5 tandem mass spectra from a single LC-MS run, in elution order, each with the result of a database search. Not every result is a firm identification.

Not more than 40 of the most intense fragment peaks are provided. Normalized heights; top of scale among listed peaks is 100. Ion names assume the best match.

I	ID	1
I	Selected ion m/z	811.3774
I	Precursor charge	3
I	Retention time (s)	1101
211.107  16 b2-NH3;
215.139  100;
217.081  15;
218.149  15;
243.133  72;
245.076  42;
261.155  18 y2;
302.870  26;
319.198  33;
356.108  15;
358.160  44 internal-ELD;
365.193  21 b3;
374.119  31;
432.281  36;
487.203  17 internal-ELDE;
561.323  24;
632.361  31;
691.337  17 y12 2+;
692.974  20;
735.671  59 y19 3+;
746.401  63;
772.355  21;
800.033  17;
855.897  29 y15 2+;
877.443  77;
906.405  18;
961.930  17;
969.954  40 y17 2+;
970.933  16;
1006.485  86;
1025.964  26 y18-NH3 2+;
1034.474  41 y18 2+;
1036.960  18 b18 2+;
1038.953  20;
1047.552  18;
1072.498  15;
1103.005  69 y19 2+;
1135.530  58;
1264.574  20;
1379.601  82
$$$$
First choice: VQHELDEAEERADIAESQVNK plus a sodium ion in place of a proton (+21.982 Da), site not determined - 0.40

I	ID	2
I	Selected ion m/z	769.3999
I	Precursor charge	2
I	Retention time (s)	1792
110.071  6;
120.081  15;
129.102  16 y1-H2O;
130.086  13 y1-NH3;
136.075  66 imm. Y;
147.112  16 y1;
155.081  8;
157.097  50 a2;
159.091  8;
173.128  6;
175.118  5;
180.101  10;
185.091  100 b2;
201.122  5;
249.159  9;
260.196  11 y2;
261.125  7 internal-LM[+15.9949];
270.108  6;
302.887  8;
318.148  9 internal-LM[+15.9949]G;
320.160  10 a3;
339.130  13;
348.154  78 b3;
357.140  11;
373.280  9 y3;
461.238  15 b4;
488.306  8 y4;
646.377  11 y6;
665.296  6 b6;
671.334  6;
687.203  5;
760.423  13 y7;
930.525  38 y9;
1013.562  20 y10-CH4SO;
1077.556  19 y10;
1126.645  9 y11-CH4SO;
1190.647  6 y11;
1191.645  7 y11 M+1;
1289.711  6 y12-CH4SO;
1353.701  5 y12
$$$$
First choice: [+26.0157]-SAYLM[+15.9949]GLNSADLLK - 0.85
PTMs: an acetaldehyde adduct on the N-terminus and oxidation on M5; Order not fixed by the main ion series: S1-A2, S9-A10

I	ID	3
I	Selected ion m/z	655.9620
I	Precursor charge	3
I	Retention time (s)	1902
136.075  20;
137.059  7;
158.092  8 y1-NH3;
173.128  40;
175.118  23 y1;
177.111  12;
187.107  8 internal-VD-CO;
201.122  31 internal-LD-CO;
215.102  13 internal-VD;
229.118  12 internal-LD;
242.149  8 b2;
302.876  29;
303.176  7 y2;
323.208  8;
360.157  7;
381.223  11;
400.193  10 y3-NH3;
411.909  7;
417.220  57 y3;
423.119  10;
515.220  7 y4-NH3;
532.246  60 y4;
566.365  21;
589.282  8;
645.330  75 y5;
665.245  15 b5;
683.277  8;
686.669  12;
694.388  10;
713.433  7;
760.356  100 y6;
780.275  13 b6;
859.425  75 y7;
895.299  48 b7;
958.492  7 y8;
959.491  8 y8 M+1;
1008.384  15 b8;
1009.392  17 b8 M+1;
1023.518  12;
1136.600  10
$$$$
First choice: LQQELDDLVVDLDNQR, carrying an iron(III) ion in place of three protons (+52.911 Da) at an undetermined site - 0.90

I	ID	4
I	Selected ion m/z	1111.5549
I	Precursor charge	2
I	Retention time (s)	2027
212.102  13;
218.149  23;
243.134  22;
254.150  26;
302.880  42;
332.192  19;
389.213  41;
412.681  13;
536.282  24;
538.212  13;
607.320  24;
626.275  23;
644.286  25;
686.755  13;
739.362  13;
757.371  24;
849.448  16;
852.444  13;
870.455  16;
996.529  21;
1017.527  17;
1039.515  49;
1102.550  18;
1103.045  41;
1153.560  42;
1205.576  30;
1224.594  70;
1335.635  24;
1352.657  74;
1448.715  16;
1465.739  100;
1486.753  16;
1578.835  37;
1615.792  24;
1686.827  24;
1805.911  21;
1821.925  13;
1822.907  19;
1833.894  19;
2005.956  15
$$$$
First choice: none found

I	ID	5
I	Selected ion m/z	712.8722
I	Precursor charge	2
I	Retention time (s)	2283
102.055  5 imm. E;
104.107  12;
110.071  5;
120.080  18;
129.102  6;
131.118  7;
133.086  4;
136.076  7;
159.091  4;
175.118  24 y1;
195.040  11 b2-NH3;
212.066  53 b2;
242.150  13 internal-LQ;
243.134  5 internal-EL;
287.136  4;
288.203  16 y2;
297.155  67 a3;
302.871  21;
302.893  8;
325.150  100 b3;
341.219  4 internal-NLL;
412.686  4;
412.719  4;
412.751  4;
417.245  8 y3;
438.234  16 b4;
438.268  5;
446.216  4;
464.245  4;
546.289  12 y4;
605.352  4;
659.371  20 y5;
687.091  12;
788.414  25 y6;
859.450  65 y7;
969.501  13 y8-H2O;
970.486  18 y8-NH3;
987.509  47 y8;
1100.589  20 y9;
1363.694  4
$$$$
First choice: N[-17.0265]NLLQAELEELR - 0.35 or NN[-17.0265]LLQAELEELR - 0.35
Localization is not certain.

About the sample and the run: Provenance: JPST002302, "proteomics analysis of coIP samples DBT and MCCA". The sample under study is from Mus musculus. Experimental condition: treatment: anti-MCCA antibody pull-down. Peptides were produced with trypsin as the protease. Recorded with HCD fragmentation (instrument: Q Exactive).